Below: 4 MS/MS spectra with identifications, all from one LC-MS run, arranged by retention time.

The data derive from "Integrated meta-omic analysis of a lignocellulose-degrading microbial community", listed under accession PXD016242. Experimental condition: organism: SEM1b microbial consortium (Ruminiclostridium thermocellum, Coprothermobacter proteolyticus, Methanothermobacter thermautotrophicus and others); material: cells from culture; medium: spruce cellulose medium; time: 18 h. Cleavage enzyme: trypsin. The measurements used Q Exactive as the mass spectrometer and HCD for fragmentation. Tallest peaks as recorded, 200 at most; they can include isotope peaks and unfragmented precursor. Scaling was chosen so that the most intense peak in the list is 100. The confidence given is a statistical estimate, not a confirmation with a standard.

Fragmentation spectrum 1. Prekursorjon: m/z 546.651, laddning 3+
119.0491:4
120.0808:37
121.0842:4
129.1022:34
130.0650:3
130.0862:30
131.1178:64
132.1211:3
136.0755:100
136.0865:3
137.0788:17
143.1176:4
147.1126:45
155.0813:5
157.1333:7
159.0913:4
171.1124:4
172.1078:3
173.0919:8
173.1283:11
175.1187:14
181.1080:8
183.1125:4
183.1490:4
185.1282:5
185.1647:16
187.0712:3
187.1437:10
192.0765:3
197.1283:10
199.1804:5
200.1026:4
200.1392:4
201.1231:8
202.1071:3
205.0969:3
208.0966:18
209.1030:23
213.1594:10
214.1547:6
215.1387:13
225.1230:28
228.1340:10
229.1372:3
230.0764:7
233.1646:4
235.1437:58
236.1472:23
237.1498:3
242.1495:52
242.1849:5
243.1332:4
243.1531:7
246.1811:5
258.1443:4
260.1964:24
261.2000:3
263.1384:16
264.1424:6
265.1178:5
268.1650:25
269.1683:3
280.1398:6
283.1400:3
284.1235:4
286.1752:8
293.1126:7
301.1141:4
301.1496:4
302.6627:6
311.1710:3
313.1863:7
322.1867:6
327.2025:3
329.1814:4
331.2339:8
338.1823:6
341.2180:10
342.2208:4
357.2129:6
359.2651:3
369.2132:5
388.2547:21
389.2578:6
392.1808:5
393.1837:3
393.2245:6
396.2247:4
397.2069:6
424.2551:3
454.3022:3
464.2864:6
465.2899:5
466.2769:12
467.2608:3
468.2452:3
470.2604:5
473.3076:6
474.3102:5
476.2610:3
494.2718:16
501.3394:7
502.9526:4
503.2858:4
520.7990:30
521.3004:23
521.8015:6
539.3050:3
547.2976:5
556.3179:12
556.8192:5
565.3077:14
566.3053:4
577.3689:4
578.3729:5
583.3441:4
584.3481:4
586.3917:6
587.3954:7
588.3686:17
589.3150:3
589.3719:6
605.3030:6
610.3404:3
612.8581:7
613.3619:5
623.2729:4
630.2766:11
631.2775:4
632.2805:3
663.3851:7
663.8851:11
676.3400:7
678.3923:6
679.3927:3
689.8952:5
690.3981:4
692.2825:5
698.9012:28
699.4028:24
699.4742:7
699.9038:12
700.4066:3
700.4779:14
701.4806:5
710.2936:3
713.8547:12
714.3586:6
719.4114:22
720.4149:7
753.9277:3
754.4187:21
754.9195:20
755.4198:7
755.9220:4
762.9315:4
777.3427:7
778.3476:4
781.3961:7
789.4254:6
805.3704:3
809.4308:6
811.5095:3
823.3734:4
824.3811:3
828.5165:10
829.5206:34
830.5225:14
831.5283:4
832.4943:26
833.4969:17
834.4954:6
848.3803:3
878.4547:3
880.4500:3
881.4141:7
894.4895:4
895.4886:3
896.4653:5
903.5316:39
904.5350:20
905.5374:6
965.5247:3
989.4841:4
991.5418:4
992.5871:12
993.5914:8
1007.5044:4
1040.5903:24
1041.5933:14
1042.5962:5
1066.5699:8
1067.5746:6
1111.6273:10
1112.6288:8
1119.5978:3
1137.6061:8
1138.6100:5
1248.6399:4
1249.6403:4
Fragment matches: 147.1126 [y1]; 260.1964 [y2]; 331.2339 [y3]; 388.2547 [y4]; 501.3394 [y5]; 588.3686 [y6]; 719.4114 [y7]; 832.4943 [y8]; 903.5316 [y9]; 1040.5903 [y10]; 520.7990 [y10^2]; 1111.6273 [y11]; 556.3179 [y11^2]; 612.8581 [y12^2]; 663.3851 [y13^2]; 698.9012 [y14^2]; 762.9315 [y15^2]; 242.1495 [b2]; 313.1863 [b3]; 1137.6061 [b11]; 129.1022 [y1-18]; 130.0862 [y1-17]; 242.1849 [y2-18]; 286.1752 [y6-17^2]; 689.8952 [y14-18^2]; 753.9277 [y15-18^2]; 754.4187 [y15-17^2]; 225.1230 [b2-17]; 396.2247 [b4-18]; 397.2069 [b4-17]; 789.4254 [b8-17]; 1119.5978 [b11-18]; 214.1547 [a2]; 258.1443 [SIG internal]; 280.1398 [AHA internal]; 283.1400 [QAT-18 internal]; 301.1496 [QAT internal]; 322.1867 [LAH internal]; 329.1814 [SIGA internal]; 357.2129 [ATLA internal]; 393.2245 [LAHA internal]; 243.1531 [b2 M+1]; 261.2000 [y2 M+1]; 389.2578 [y4 M+1]; 521.3004 [y10^2 M+1]; 521.8015 [y10^2 M+2]; 556.8192 [y11^2 M+1]; 589.3719 [y6 M+1]; 613.3619 [y12^2 M+1]; 663.8851 [y13^2 M+1]; 690.3981 [y14-18^2 M+1]; 699.4028 [y14^2 M+1]; 699.9038 [y14^2 M+2]; 700.4066 [y14^2 M+3]; 720.4149 [y7 M+1]; 754.9195 [y15-17^2 M+1]; 755.4198 [y15-17^2 M+2]; 755.9220 [y15-17^2 M+3]; 833.4969 [y8 M+1]; 834.4954 [y8 M+2]; 904.5350 [y9 M+1]; 905.5374 [y9 M+2]; 1041.5933 [y10 M+1]; 1042.5962 [y10 M+2]; 1112.6288 [y11 M+1]; 1138.6100 [b11 M+1]
Proposed sequence: LQATLAHALMSIGAIK 0.99
Backbone bonds with an ion: 15 of 15
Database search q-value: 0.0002

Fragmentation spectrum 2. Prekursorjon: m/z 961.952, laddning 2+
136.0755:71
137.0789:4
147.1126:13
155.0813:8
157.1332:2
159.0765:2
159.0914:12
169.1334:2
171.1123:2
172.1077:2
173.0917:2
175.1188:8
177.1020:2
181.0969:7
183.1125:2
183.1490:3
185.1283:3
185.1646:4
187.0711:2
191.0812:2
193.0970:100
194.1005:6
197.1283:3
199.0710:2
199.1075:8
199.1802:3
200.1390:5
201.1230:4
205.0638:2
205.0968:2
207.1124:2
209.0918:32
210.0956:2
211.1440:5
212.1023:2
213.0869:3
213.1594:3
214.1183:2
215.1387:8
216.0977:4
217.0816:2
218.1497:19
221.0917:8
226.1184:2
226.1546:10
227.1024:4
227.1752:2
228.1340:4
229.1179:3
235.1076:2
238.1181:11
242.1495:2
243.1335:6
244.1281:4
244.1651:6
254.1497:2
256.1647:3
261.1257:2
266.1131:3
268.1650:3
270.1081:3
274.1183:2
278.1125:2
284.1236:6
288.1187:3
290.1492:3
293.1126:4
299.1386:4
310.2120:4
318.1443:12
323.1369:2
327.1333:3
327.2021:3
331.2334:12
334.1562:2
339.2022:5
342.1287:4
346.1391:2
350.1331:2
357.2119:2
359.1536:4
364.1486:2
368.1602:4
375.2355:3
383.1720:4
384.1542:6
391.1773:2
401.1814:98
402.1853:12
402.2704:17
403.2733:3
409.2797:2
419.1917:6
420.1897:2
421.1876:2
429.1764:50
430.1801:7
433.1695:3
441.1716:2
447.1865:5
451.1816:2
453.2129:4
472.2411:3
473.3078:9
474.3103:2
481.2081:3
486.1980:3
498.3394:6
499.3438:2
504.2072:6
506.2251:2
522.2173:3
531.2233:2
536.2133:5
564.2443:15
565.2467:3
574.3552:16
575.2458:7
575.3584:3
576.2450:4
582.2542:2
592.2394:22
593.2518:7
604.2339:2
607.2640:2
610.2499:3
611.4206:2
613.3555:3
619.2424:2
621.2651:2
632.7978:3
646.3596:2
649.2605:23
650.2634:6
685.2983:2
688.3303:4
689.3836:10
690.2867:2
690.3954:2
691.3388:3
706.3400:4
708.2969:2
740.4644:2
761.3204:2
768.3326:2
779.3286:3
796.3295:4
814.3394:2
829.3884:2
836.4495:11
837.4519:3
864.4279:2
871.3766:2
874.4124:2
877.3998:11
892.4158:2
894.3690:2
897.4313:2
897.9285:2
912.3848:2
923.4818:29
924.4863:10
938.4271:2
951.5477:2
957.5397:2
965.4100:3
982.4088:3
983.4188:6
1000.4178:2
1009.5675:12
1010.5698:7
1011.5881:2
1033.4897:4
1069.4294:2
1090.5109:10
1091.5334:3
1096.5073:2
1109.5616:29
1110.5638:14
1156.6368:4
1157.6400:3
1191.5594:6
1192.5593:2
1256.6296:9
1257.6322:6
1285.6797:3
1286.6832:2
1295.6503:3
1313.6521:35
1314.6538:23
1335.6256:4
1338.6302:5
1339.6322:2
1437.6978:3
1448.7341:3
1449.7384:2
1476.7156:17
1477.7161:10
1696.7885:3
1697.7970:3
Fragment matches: 147.1126 [y1]; 218.1497 [y2]; 331.2334 [y3]; 402.2704 [y4]; 473.3078 [y5]; 574.3552 [y6]; 689.3836 [y7]; 836.4495 [y8]; 923.4818 [y9]; 1109.5616 [y10]; 1256.6296 [y11]; 1313.6521 [y12]; 1476.7156 [y13]; 1696.7885 [y15]; 897.4313 [y16^2]; 227.1024 [b2]; 284.1236 [b3]; 447.1865 [b4]; 610.2499 [b5]; 814.3394 [b7]; 1000.4178 [b8]; 200.1390 [y2-18]; 201.1230 [y2-17]; 1295.6503 [y12-18]; 209.0918 [b2-18]; 266.1131 [b3-18]; 429.1764 [b4-18]; 592.2394 [b5-18]; 649.2605 [b6-18]; 796.3295 [b7-18]; 982.4088 [b8-18]; 199.1075 [a2]; 419.1917 [a4]; 582.2542 [a5]; 155.0813 [PG internal]; 157.1332 [AL-28 internal]; 173.0917 [TA internal]; 177.1020 [GF-28 internal]; 185.1283 [AL internal]; 193.0970 [GY-28 internal]; 199.0710 [DT-18 internal]; 205.0968 [GF internal]; 207.1124 [SF-28 internal]; 217.0816 [DT internal]; 221.0917 [GY internal]; 226.1184 [TAA-18 internal]; 235.1076 [SF internal]; 244.1281 [TAA internal]; 256.1647 [AAL internal]; 270.1081 [DTA-18 internal]; 274.1183 [WS internal]; 288.1187 [DTA internal]; 299.1386 [YY-28 internal]; 318.1443 [PGY internal]; 327.1333 [YY internal]; 327.2021 [AALA internal]; 334.1562 [FW internal]; 346.1391 [FDT-18 internal]; 350.1331 [SFD internal]; 357.2119 [TAAL internal]; 359.1536 [DTAA internal]; 364.1486 [FDT internal]; 368.1602 [YGF internal]; 384.1542 [GYY internal]; 391.1773 [GFW internal]; 421.1876 [FWS internal]; 451.1816 [SFDT internal]; 481.2081 [PGYY internal]; 531.2233 [YYGF internal]; 536.2133 [WSFD internal]; 685.2983 [PGYYGF internal]; 136.0755 [Imm-Y]; 159.0914 [Imm-W]; 137.0789 [Imm-Y M+1]; 194.1005 [GY-28 internal M+1]; 210.0956 [b2-18 M+1]; 403.2733 [y4 M+1]; 430.1801 [b4-18 M+1]; 474.3103 [y5 M+1]; 575.3584 [y6 M+1]; 650.2634 [b6-18 M+1]; 837.4519 [y8 M+1]; 897.9285 [y16^2 M+1]; 924.4863 [y9 M+1]; 1110.5638 [y10 M+1]; 1257.6322 [y11 M+1]; 1314.6538 [y12 M+1]; 1477.7161 [y13 M+1]; 1697.7970 [y15 M+1]
Proposed sequence: EPGYYGFWSFDTAALAK 0.99
Backbone bonds with an ion: 16 of 16
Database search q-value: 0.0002

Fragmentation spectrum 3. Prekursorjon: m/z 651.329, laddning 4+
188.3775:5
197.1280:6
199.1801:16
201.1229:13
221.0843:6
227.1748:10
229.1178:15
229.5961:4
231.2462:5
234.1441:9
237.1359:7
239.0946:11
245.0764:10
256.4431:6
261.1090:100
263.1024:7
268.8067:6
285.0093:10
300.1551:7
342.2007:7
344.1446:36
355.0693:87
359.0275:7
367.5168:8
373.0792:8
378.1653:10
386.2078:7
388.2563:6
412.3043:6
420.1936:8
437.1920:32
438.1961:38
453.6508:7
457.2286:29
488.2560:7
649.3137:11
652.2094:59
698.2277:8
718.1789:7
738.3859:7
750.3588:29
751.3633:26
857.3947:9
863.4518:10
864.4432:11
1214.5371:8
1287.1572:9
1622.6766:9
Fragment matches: 234.1441 [y2]; 649.3137 [y6]; 750.3588 [y7]; 863.4518 [y8]; 229.1178 [b2]; 344.1446 [b3]; 457.2286 [b4]; 857.3947 [b8]; 1214.5371 [b11]; 201.1229 [a2]; 300.1551 [IDA internal]; 342.2007 [DIL internal]; 751.3633 [y7 M+1]
Proposed sequence: IDDILDGDIDEIIDALITTDQASK 0.90
Backbone bonds with an ion: 9 of 23
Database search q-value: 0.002

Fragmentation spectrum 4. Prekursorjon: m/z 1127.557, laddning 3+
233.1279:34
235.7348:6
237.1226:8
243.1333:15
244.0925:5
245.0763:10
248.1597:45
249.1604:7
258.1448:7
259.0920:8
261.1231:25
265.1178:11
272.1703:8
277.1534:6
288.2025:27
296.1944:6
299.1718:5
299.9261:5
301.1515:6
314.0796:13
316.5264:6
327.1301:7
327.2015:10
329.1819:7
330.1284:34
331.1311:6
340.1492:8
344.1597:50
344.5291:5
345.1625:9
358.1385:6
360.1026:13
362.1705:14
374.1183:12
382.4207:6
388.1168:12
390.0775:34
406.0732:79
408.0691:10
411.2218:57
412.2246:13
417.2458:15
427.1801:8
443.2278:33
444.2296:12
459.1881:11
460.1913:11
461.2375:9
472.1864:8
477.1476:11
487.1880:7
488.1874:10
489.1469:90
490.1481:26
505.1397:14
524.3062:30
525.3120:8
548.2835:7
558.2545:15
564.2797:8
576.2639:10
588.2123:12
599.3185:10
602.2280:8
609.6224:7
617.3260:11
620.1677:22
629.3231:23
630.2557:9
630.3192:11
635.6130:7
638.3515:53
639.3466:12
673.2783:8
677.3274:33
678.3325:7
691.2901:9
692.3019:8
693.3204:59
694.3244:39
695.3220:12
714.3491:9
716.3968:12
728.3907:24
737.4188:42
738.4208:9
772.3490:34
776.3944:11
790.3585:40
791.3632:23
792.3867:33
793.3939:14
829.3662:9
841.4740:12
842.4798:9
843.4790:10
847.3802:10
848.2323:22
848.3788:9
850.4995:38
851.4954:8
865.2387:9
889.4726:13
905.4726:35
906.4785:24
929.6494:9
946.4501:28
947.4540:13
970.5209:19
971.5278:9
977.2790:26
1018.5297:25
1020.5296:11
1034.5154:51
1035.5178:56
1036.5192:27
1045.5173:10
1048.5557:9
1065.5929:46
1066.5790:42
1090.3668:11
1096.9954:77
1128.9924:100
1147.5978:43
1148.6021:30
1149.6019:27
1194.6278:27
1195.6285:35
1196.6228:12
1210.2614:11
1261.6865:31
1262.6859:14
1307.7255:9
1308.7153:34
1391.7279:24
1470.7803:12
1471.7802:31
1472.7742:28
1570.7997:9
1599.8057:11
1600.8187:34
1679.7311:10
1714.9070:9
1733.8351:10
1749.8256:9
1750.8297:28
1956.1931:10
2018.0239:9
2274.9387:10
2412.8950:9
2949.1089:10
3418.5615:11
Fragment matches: 248.1597 [y2]; 411.2218 [y3]; 524.3062 [y4]; 638.3515 [y5]; 737.4188 [y6]; 850.4995 [y7]; 1065.5929 [y9]; 1194.6278 [y10]; 1307.7255 [y11]; 1470.7803 [y12]; 330.1284 [b3]; 427.1801 [b4]; 691.2901 [b6]; 790.3585 [b7]; 847.3802 [b8]; 946.4501 [b9]; 1045.5173 [b10]; 1048.5557 [y9-17]; 905.4726 [y16-17^2]; 673.2783 [b6-18]; 772.3490 [b7-18]; 829.3662 [b8-18]; 258.1448 [TVG internal]; 327.2015 [IVN internal]; 329.1819 [SQI internal]; 344.1597 [PYT-18 internal]; 362.1705 [PYT internal]; 461.2375 [PYTV internal]; 617.3260 [PYTVGV internal]; 249.1604 [y2 M+1]; 331.1311 [b3 M+1]; 345.1625 [PYT-18 internal M+1]; 412.2246 [y3 M+1]; 525.3120 [y4 M+1]; 738.4208 [y6 M+1]; 791.3632 [b7 M+1]; 848.3788 [b8 M+1]; 851.4954 [y7 M+1]; 947.4540 [b9 M+1]; 1195.6285 [y10 M+1]; 1196.6228 [y10 M+2]
Proposed sequence: DVDPYTVGVVFASGM[+15.9949]GGLEYLESQIVNLYTK 0.99
Backbone bonds with an ion: 17 of 30
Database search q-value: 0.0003
Probably co-isolated: C[+57.0215]DMVDDEELLELVEM[+15.9949]EIR, 2+, precursor 1127.50. Ions: 288.2025 [y2]; 417.2458 [y3]; 564.2797 [y4]; 693.3204 [y5]; 792.3867 [y6]; 1034.5154 [y8]; 1147.5978 [y9]